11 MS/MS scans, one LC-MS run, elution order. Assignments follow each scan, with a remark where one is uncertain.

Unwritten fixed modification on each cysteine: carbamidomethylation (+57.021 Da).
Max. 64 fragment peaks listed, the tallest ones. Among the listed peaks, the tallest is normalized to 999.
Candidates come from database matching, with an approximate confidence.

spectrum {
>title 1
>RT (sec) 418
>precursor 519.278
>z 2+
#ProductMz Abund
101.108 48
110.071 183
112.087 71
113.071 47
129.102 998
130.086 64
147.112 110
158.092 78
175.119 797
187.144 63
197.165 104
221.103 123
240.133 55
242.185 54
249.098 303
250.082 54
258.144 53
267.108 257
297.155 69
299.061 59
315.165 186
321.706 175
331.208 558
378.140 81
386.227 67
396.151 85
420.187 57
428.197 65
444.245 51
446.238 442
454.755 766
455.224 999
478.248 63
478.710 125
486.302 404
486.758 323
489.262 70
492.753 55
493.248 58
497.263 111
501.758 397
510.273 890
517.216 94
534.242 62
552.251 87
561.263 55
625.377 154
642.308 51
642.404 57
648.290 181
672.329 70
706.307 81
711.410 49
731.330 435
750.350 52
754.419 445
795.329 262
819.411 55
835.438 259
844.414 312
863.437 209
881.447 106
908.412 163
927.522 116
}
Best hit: EHQ[+0.9840]RPTLR, probability 99%
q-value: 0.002
Annotation: imm(H) (110.071), imm(R-NH3) (112.087), y1-NH3+ (158.092), y1+ (175.119), b2-H2O+ (249.098), b2+ (267.108), y5++ (321.706), b3-H2O+ (378.140), y6++ (386.227), b3+ (396.151), y7-NH3++ (446.238), y7++ (454.755), y4+ (486.302), precursor-H2O++ (510.273), b4-H2O+ (534.242), b4+ (552.251), y5-NH3+ (625.377), y5+ (642.404), b6+ (750.350), y6-NH3+ (754.419), a7+ (835.438), b7+ (863.437)

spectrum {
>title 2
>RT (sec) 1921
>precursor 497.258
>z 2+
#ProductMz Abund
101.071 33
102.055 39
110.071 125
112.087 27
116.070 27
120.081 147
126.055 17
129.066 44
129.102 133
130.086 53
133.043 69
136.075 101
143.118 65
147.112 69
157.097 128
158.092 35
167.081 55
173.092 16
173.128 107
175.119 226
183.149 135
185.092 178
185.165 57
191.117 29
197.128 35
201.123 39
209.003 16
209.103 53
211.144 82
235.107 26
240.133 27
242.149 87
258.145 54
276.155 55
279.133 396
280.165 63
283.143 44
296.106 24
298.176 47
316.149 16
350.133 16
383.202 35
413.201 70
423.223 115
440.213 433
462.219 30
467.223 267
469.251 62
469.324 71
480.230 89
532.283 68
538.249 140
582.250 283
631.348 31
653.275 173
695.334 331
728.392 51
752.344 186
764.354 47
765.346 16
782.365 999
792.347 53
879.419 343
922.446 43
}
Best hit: LPSLDYER as its M+1 isotope, probability 99%
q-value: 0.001
Annotation: imm(E) (102.055), imm(R-NH3) (112.087), imm(Y) (136.075), PS-CO internal (157.097), y1-NH3+ (158.092), PS-H2O internal (167.081), SL-CO internal (173.128), y1+ (175.119), a2+ (183.149), PS internal (185.092), SL internal (201.123), b2+ (211.144), b3-H2O+ (280.165), b3+ (298.176), SLD internal (316.149), PSLD internal (413.201), y7++ (440.213), y3+ (467.223), y4+ (582.250), y5+ (695.334), y6-H2O+ (764.354), y6-NH3+ (765.346), y6+ (782.365), y7+ (879.419)

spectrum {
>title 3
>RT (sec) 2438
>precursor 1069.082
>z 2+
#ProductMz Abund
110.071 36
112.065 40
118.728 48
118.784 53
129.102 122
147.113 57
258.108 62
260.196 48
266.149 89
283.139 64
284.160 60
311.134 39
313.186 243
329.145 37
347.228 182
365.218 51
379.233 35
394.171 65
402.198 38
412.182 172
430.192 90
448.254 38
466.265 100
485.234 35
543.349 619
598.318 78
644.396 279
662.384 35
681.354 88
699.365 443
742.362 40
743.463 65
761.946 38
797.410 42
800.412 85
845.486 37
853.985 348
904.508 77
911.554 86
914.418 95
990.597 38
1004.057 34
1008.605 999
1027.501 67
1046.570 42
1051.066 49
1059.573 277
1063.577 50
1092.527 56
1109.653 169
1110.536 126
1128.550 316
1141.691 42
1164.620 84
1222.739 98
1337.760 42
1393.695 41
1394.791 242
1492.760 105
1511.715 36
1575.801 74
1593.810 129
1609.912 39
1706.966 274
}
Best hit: EGAATPSKGDLTPPAVTPVSLK as its M+1 isotope, probability 99%
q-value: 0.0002
Annotation: y1-H2O+ (129.102), y1+ (147.113), b3+ (258.108), y2+ (260.196), PPA internal (266.149), PVS internal (284.160), b4-H2O+ (311.134), PSK internal (313.186), b4+ (329.145), y3+ (347.228), PPAV internal (365.218), a5+ (402.198), b5-H2O+ (412.182), b5+ (430.192), PPAVT internal (466.265), PSKGD internal (485.234), y5+ (543.349), PSKGDL internal (598.318), y6+ (644.396), y7+ (743.463), y15++ (761.946), b17++ (797.410), y17++ (853.985), y18++ (904.508), y9+ (911.554), b10+ (914.418), y10-H2O+ (990.597), y21++ (1004.057), y10+ (1008.605), b11+ (1027.501), precursor-H2O++ (1059.573), y11+ (1109.653), b12-H2O+ (1110.536), b12+ (1128.550), y12+ (1222.739), y13+ (1337.760), b15+ (1393.695), y14+ (1394.791), b16+ (1492.760), b17-H2O+ (1575.801), b17+ (1593.810), y16+ (1609.912), y17+ (1706.966)

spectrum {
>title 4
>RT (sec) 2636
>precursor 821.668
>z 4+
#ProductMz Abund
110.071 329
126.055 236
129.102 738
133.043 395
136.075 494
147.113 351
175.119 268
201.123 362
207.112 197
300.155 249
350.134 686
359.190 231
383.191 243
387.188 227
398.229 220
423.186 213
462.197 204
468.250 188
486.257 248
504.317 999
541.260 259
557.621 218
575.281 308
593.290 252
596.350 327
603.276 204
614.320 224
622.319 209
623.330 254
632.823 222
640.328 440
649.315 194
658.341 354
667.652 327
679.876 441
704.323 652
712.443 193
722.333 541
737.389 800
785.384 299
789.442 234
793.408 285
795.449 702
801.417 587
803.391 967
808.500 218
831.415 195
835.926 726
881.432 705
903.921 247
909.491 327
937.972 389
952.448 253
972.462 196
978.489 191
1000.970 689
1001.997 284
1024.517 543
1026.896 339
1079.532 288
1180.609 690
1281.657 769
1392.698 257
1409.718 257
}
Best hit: LRNKVTPN[+0.9840]GYTLDQCIQTGVDNPGHPFIK, probability 90%
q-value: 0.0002
Annotation: imm(H) (110.071), y1-H2O+ (129.102), imm(C(cam)) (133.043), imm(Y) (136.075), y1+ (147.113), VT internal (201.123), y7++ (398.229), y4+ (504.317), b11-H2O++ (614.320), b11++ (623.330), y12-NH3++ (632.823), b12++ (679.876), b6+ (712.443), b13++ (737.389), y7+ (795.449), b14++ (801.417), b15++ (881.432), y8+ (909.491), b16++ (937.972), b17++ (1001.997), y9+ (1024.517), y11+ (1180.609), y12+ (1281.657), y13-NH3+ (1392.698), y13+ (1409.718)

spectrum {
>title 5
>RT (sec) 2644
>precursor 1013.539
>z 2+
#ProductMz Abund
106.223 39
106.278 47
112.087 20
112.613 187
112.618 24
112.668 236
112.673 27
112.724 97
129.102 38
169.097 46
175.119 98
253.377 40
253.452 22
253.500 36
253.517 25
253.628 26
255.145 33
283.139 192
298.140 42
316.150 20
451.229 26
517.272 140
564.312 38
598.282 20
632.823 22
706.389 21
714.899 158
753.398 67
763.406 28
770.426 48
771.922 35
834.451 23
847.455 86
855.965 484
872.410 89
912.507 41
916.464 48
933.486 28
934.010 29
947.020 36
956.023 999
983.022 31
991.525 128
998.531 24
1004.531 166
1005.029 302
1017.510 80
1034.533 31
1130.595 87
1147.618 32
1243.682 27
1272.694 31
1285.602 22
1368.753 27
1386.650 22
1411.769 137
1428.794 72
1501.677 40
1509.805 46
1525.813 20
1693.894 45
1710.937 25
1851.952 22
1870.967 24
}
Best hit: DSIPANPALLTYPRPGTSR, probability 99%
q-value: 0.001
Annotation: imm(R-NH3) (112.087), PA internal (169.097), y1+ (175.119), PAN internal (283.139), b3-H2O+ (298.140), b3+ (316.150), PANPA internal (451.229), y5+ (517.272), PANPAL internal (564.312), b6+ (598.282), y13-NH3++ (706.389), y13++ (714.899), y7-NH3+ (753.398), y14-NH3++ (763.406), y7+ (770.426), y14++ (771.922), y16-NH3++ (847.455), y16++ (855.965), y17++ (912.507), y8-NH3+ (916.464), y8+ (933.486), y18-H2O++ (947.020), y18++ (956.023), precursor-H2O++ (1004.531), precursor-NH3++ (1005.029), y9-NH3+ (1017.510), y9+ (1034.533), y10-NH3+ (1130.595), y10+ (1147.618), y11-NH3+ (1243.682), y13-NH3+ (1411.769), y13+ (1428.794), b14+ (1509.805), y14-NH3+ (1525.813), y16-NH3+ (1693.894), y16+ (1710.937), b18+ (1851.952)

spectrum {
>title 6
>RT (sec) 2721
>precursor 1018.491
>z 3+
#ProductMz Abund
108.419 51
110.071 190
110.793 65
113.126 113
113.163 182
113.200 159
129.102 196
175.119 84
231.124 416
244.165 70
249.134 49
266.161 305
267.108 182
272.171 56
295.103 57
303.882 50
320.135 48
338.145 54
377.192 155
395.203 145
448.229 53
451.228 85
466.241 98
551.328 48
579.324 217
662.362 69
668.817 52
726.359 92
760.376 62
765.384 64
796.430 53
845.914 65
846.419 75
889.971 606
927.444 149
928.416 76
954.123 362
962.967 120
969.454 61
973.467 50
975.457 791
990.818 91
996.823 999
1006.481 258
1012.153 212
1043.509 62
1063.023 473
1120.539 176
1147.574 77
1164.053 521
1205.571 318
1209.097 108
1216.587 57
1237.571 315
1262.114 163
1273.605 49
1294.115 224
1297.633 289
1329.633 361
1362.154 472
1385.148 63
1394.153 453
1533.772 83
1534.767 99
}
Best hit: KHEALM[+15.9949]SDLSAYGSSIQALREQAQSCR as its M+1 isotope, probability 99%
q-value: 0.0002
Annotation: imm(H) (110.071), y1+ (175.119), b2-NH3+ (249.134), b2+ (266.161), y4-NH3++ (267.108), HEA-H2O internal (320.135), HEA internal (338.145), b3-H2O+ (377.192), b3+ (395.203), b4-H2O+ (448.229), HEAL internal (451.228), b4+ (466.241), a5+ (551.328), b5+ (579.324), b6-CH4SO+ (662.362), b6+ (726.359), y13-NH3++ (765.384), y15++ (845.914), y15++ isotope (846.419), y16++ (927.444), b8+ (928.416), y17++ (962.967), y26+++ (975.457), precursor-CH4SO+++ (996.823), y18++ (1006.481), precursor-H2O+++ (1012.153), y19++ (1063.023), y20++ (1120.539), y21++ (1164.053), y22-CH4SO++ (1205.571), b22++ (1216.587), y22++ (1237.571), y23-CH4SO++ (1262.114), y23++ (1294.115), y24-CH4SO++ (1297.633), y24++ (1329.633), y25-CH4SO++ (1362.154), y25-H2O++ (1385.148), y25++ (1394.153)

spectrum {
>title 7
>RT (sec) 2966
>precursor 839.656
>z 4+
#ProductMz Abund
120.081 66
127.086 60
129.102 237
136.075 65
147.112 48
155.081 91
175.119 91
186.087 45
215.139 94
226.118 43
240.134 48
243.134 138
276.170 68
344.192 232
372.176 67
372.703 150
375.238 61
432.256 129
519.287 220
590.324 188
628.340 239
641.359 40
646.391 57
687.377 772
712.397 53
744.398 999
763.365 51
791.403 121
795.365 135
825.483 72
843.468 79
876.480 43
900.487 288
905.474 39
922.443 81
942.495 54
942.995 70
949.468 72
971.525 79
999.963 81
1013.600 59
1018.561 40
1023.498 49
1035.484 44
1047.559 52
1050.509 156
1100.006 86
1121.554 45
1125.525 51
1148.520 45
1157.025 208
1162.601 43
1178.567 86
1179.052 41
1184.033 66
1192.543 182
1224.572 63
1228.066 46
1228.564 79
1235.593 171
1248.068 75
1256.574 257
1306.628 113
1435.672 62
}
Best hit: FKVTGLTEGNEYEFHVM[+15.9949]AENAAGVGPASGISR as its M+1 isotope, probability 95%
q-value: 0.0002
Annotation: imm(F) (120.081), GP-CO internal (127.086), imm(Y) (136.075), GP internal (155.081), y1+ (175.119), NA internal (186.087), LT internal (215.139), GPA internal (226.118), b2+ (276.170), y7++ (344.192), y8++ (372.703), b3+ (375.238), y4+ (432.256), y5+ (519.287), y6+ (590.324), b6+ (646.391), y7+ (687.377), y8+ (744.398), b21+++ (795.365), y9+ (843.468), b8+ (876.480), y10+ (900.487), y11+ (971.525), b17++ (999.963), b18++ (1035.484), b19++ (1100.006), b20-NH3++ (1148.520), b20++ (1157.025), b21-NH3++ (1184.033), b21++ (1192.543), b22++ (1228.066), b22++ isotope (1228.564), b23-NH3++ (1248.068), b23++ (1256.574)

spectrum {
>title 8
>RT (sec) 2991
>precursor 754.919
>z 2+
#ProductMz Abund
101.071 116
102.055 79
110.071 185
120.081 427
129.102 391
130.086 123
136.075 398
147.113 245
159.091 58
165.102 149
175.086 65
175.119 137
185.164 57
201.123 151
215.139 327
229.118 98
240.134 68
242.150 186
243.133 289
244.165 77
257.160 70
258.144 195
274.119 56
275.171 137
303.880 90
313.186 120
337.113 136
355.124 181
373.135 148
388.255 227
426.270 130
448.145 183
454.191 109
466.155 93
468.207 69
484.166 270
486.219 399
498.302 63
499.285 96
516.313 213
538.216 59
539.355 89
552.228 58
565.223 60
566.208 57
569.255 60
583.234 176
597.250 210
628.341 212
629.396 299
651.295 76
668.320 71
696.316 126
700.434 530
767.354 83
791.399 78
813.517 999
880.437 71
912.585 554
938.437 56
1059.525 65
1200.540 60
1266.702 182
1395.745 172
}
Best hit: IED[-18.0106]EQVLALQLQK, probability 75%; alternatively IEDE[-18.0106]QVLALQLQK, probability 10%
Annotation, taking the likeliest candidate: imm(Q) (101.071), imm(E) (102.055), y1-H2O+ (129.102), y1-NH3+ (130.086), y1+ (147.113), a2+ (215.139), LQ internal (242.150), b2+ (243.133), y2-H2O+ (257.160), y2-NH3+ (258.144), y2+ (275.171), ALQ internal (313.186), D[-18.0106]EQ-H2O internal (337.113), D[-18.0106]EQ internal (355.124), y3+ (388.255), LALQ internal (426.270), D[-18.0106]EQV internal (454.191), ED[-18.0106]EQ internal (484.166), y4-H2O+ (498.302), y4-NH3+ (499.285), y4+ (516.313), a5+ (569.255), b5+ (597.250), y5+ (629.396), a6+ (668.320), b6+ (696.316), y6+ (700.434), b7-H2O+ (791.399), y7+ (813.517), b8+ (880.437), y8+ (912.585), y11+ (1266.702), y12+ (1395.745)

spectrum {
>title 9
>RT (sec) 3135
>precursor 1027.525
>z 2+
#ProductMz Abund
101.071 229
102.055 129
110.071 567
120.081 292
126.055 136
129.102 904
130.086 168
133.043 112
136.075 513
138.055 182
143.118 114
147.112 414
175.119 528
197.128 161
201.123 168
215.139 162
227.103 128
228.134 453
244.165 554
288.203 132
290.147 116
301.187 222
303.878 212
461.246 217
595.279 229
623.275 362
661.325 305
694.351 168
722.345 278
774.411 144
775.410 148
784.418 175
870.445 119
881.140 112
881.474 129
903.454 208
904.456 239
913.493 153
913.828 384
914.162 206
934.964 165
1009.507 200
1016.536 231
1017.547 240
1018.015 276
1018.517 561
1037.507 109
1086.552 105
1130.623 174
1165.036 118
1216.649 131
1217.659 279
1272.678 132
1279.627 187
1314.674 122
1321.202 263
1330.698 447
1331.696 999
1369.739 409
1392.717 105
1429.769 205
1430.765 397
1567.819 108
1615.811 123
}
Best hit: LAEGDHVNSLLEIAETANR as its M+2 isotope, probability 60%; alternatively LAEGDHVN[+0.9840]SLLEIAETANR as its M+1 isotope, probability 40%
Annotation, taking the likeliest candidate: imm(E) (102.055), imm(H) (110.071), y1+ (175.119), y4+ (461.246), a6+ (595.279), b6+ (623.275), y6+ (661.325), a7+ (694.351), b7+ (722.345), y7+ (774.411), y14-NH3++ (775.410), y8+ (903.454), y8+ isotope (904.456), y9+ (1016.536), y9+ isotope (1017.547), precursor-NH3++ (1018.015), precursor-NH3++ isotope (1018.517), y11+ (1216.649), y11+ isotope (1217.659), y12+ (1330.698), y12+ isotope (1331.696), y13+ (1429.769), y13+ isotope (1430.765)

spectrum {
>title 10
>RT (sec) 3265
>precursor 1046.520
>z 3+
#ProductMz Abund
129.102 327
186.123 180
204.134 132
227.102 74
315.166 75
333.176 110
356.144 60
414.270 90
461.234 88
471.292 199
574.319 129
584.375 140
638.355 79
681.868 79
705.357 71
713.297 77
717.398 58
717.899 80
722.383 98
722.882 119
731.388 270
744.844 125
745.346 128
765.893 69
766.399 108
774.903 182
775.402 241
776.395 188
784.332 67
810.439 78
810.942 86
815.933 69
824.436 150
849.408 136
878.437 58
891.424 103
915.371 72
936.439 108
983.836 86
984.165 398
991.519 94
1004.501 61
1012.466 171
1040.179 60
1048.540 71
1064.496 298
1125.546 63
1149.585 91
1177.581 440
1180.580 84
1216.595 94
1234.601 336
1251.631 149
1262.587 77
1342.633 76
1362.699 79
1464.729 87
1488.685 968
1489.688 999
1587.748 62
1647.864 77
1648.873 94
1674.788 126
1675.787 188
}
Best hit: ADLRETYSQLGKVSVPEEELDAMLQEGK as its M+2 isotope, probability 99%
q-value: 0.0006
Annotation: y1-H2O+ (129.102), y2-H2O+ (186.123), y2+ (204.134), PE internal (227.102), y3-H2O+ (315.166), y3+ (333.176), PEE internal (356.144), KVSV internal (414.270), y4+ (461.234), y5+ (574.319), y6+ (705.357), PEEELD internal (713.297), b13-H2O++ (722.383), b13-H2O++ isotope (722.882), b13++ (731.388), y13++ (744.844), y13++ isotope (745.346), b14-H2O++ (765.893), b14-H2O++ isotope (766.399), b14++ (774.903), b14++ isotope (775.402), y7+ (776.395), b15++ (824.436), b7+ (849.408), y8+ (891.424), b8+ (936.439), y26+++ (983.836), y26+++ isotope (984.165), y9+ (1004.501), precursor-NH3+++ (1040.179), b9+ (1064.496), a10+ (1149.585), b10+ (1177.581), b21++ (1180.580), b11-H2O+ (1216.595), b11+ (1234.601), y11+ (1262.587), b12+ (1362.699), y13+ (1488.685), y13+ isotope (1489.688), y14+ (1587.748), b15+ (1647.864), b15+ isotope (1648.873), y15+ (1674.788), y15+ isotope (1675.787)

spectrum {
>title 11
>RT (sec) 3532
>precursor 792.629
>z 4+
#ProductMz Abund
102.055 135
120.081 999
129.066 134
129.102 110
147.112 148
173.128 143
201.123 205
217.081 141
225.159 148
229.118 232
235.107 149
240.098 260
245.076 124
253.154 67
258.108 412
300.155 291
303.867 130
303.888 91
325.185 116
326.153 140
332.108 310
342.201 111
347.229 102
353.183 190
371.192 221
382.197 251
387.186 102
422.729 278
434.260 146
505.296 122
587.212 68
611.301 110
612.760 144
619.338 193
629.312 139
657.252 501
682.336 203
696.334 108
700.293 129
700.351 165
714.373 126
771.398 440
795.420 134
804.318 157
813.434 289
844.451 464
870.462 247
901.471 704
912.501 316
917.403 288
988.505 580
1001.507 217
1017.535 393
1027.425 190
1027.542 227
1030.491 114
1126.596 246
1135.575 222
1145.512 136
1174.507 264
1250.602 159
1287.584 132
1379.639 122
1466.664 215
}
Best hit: EQLPPMSEDFLLDALSEDFSGPQNASSLK as its M+2 isotope, probability 99%
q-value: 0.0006
Annotation: a1+ (102.055), imm(F) (120.081), y1-H2O+ (129.102), y1+ (147.112), LS-CO internal (173.128), LS internal (201.123), SE internal (217.081), LD internal (229.118), FS internal (235.107), b2-H2O+ (240.098), ED internal (245.076), y5++ (253.154), b2+ (258.108), LDA internal (300.155), PPM internal (326.153), SED internal (332.108), LLD internal (342.201), y3+ (347.229), b3-H2O+ (353.183), b3+ (371.192), DALS internal (387.186), y8++ (422.729), y4+ (434.260), y5+ (505.296), y6+ (619.338), PPMSED internal (657.252), b6+ (696.334), y8+ (844.451), y9+ (901.471), y10+ (988.505), y11+ (1135.575), b10+ (1174.507), y12+ (1250.602), b11+ (1287.584), y13+ (1379.639), y14+ (1466.664)

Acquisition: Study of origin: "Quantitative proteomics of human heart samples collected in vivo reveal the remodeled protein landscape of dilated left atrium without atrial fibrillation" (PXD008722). The sample under study is from Homo sapiens. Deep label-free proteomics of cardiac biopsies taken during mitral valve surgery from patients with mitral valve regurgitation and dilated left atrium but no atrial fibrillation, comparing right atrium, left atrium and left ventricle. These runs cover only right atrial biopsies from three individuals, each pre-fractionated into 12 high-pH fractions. The sample: material: right atrium biopsy; clinical group: mitral valve regurgitation; fraction: 3. Enzyme used for proteolysis: trypsin. Setup: Q Exactive, HCD.